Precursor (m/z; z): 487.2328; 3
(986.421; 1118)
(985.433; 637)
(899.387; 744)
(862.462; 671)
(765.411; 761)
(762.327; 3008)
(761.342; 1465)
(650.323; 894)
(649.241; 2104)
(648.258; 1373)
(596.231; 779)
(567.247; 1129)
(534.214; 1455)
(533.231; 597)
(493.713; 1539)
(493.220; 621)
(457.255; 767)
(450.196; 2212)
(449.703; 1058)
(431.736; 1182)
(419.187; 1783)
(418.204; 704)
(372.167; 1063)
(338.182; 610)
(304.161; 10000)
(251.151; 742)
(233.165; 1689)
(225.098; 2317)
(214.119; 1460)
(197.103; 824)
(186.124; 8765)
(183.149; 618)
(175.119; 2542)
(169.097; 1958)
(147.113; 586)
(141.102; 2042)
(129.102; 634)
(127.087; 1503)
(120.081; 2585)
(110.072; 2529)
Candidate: NVLFSHLDDN(+0.98)ER, firm
Elemental formula: C62H94N18O23
Monoisotopic mass: 1458.6739 Da
Precursor error: +1.8 ppm
Share of listed intensity explained: 70%
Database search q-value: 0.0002
Assignments:
mz,ion
110.072,Imm-H
120.081,Imm-F
175.119,y1
186.124,a2
197.103,internal-SH-28
214.119,b2
225.098,internal-SH
251.151,internal-HL
304.161,y2
338.182,internal-SHL
372.167,internal-FSH
419.187,y3
450.196,y7^2+
493.713,y8^2+
534.214,y4
567.247,y9^2+
649.241,y5
762.327,y6
899.387,y7
986.421,y8

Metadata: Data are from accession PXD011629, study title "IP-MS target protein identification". The sample: material: SDS-PAGE gel band of immunoprecipitate; treatment: immunoprecipitation with monoclonal antibody; extract: antibody pull-down, in-gel digest. Proteins were subjected to digestion with trypsin. The spectra were recorded with HCD fragmentation.